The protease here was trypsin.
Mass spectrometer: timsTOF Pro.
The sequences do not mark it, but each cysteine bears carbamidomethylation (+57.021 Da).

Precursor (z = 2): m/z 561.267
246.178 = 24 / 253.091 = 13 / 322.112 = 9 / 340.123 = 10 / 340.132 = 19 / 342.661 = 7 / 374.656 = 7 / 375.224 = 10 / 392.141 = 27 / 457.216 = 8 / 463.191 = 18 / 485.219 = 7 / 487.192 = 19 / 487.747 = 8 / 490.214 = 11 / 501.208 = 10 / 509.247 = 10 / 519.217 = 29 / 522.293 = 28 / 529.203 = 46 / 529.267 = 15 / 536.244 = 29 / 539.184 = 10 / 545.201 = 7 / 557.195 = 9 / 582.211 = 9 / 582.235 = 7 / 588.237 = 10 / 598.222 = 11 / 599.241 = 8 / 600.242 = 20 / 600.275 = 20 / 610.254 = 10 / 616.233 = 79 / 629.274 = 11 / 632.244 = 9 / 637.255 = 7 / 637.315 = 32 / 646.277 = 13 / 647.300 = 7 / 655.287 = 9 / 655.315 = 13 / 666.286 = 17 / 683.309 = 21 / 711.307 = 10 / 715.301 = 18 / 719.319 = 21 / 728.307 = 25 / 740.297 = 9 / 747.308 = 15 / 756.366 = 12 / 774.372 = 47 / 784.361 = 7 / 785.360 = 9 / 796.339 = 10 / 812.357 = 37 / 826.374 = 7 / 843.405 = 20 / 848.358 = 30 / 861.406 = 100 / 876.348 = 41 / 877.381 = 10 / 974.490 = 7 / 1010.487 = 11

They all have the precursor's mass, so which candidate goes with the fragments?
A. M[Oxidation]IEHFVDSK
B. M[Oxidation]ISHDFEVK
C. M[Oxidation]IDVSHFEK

Answer: B

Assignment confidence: 99%
Ion assignments:
246.178,y2
375.224,y3
522.293,y4
637.315,y5
774.372,y6
861.406,y7
974.490,y8
487.747,y8(2+)
485.219,b4
600.242,b5
747.308,b6
876.348,b7
756.366,y6-18
843.405,y7-18
536.244,b5-64
582.235,b5-18
683.309,b6-64
812.357,b7-64
719.319,a6
848.358,a7
529.267,precursor-64(2+)
322.112,internal SHD-18
340.123,internal SHD
392.141,internal DFE
487.192,internal SHDF
529.203,internal HDFE